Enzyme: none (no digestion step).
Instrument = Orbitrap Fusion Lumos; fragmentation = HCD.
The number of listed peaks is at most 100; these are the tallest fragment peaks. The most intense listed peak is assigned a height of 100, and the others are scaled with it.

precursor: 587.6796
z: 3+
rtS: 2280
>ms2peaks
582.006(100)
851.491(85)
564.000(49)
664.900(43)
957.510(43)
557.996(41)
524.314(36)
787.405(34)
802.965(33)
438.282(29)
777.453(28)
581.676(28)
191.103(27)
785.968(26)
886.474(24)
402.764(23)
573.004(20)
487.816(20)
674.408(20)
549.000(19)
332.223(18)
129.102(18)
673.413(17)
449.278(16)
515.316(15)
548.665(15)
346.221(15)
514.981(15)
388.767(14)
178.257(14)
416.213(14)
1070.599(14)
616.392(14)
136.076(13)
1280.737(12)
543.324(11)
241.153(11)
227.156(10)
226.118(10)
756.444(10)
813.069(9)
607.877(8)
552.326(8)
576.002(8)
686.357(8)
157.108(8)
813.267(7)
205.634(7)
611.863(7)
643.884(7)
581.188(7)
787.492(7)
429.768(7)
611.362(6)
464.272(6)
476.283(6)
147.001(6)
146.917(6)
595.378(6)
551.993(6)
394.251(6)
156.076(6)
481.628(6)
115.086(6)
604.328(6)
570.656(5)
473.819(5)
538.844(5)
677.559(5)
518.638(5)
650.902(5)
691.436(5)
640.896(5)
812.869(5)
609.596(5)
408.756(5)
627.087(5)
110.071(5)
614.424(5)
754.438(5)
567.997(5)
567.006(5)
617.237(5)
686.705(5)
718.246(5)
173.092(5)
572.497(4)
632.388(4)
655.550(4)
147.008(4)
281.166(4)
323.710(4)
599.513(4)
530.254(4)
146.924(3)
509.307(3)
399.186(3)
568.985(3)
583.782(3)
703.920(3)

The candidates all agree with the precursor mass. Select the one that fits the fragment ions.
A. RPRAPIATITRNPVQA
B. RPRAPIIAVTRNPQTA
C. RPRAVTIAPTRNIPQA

(B)
Tally of matched b and y ions: 9 for A, 21 for B and 5 for C.

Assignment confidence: very strong, 99%
Peak labels:
173.092 → y2-H2O+
191.103 → y2+
205.634 → b3++
226.118 → internal PQ
241.153 → b4++
281.166 → b5-NH3++
346.221 → b6++
394.251 → b7-NH3++
399.186 → y4-NH3+
402.764 → b7++
416.213 → y4+
429.768 → b8-NH3++
438.282 → b8++
464.272 → b4-NH3+
487.816 → b9++
530.254 → y5+
581.676 → prec-H2O+++
582.006 → prec-NH3+++
595.378 → internal PIIAVT
607.877 → b11-NH3++
616.392 → b11++
664.900 → b12-NH3++
673.413 → b12++
674.408 → b6-NH3+
686.357 → y6+
691.436 → b6+
754.438 → y14++
777.453 → b14-NH3++
785.968 → b14++
787.405 → y7+
787.492 → b7-NH3+
802.965 → y15++
886.474 → y8+
957.510 → y9+
1070.599 → y10+
1280.737 → y12+